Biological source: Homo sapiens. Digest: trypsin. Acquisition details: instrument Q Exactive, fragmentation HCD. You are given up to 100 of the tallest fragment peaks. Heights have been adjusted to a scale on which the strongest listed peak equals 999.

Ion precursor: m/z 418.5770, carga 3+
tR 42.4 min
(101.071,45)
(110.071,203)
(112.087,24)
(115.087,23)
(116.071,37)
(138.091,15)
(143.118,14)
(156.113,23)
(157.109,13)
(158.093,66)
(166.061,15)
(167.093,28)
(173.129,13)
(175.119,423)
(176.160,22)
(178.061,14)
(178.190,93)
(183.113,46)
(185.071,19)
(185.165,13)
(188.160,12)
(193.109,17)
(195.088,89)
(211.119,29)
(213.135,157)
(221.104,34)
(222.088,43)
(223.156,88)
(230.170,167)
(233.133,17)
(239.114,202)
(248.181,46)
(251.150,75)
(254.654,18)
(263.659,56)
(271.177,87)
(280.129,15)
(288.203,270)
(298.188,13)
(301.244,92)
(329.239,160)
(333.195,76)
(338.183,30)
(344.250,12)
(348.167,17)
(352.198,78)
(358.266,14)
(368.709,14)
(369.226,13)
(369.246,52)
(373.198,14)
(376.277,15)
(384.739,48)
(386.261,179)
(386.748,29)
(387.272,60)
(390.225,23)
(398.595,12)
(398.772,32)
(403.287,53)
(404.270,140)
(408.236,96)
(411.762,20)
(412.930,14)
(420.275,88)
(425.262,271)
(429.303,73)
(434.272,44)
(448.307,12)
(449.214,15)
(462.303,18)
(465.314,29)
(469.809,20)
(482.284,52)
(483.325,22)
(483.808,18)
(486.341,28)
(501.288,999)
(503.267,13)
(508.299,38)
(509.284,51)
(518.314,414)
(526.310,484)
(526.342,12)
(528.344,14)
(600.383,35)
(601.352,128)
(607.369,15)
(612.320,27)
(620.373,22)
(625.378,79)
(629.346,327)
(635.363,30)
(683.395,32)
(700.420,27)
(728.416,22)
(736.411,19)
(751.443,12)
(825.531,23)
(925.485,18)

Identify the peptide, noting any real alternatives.
(+229.16)-VGDQVTHIR, 99%

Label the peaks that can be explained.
{"y1+": 175.119, "y2+": 288.203, "y3+": 425.262, "y3++": 213.135, "y4+": 526.310, "y4++": 263.659, "y5+": 625.378, "y8+": 925.485, "b1+": 329.239, "b2+": 386.261, "b3+": 501.288, "b4+": 629.346, "b5+": 728.416, "y1-H2O+": 157.109, "y1-NH3+": 158.093, "y2-NH3+": 271.177, "y3-NH3+": 408.236, "y4-H2O+": 508.299, "y4-NH3+": 509.284, "y4-H2O++": 254.654, "y5-H2O+": 607.369, "y6-NH3+": 736.411, "y6-NH3++": 368.709, "b4-NH3+": 612.320, "a1+": 301.244, "a2+": 358.266, "a4+": 601.352, "a5+": 700.420, "TH-CO internal": 211.119, "TH-H2O internal": 221.104, "HI-CO internal": 223.156, "TH internal": 239.114, "HI internal": 251.150, "VTH internal": 338.183, "THI internal": 352.198, "immonium Q": 101.071, "immonium H": 110.071, "immonium R-NH3": 112.087, "whole tag": 230.170}

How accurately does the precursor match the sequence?
The calculated value is m/z 418.5770, and the resulting error is +0.1 ppm.

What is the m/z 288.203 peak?
m/z 288.203 = y2+; the last 2 residues (IR), charge 1+.

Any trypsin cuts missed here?
No missed sites.